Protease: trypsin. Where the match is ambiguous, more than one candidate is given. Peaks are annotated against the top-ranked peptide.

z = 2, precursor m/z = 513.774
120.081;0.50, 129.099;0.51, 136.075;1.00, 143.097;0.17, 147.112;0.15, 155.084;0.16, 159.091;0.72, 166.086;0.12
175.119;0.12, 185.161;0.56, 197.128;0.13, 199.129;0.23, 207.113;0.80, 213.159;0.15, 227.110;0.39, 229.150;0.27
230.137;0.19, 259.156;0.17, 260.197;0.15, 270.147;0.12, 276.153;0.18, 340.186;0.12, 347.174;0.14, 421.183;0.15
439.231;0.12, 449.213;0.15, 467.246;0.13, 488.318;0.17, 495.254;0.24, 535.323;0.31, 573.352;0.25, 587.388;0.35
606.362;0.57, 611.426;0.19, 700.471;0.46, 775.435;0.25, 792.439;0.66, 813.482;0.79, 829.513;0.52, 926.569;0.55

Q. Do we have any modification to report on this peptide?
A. No modification to report.

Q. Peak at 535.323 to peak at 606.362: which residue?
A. For a gap of 71.039, the match is alanine (A), with residue mass 71.037.

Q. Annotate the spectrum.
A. imm F (120.081), imm Y (136.075), y1 (147.112), imm W (159.091), a2 (207.113), y2 (260.197), b3 (421.183), y4 (535.323), y5 (606.362), y6 (792.439)

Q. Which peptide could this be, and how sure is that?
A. AYWAFQLK
Match confidence: firm
Runners-up: none in contention
Probably co-isolated: VPEIVLSLR, 2+, precursor 513.32. Ions: y1 (175.119), b2 (197.128), y4 (488.318), y5 (587.388), y6 (700.471), y7 (829.513), y8 (926.569)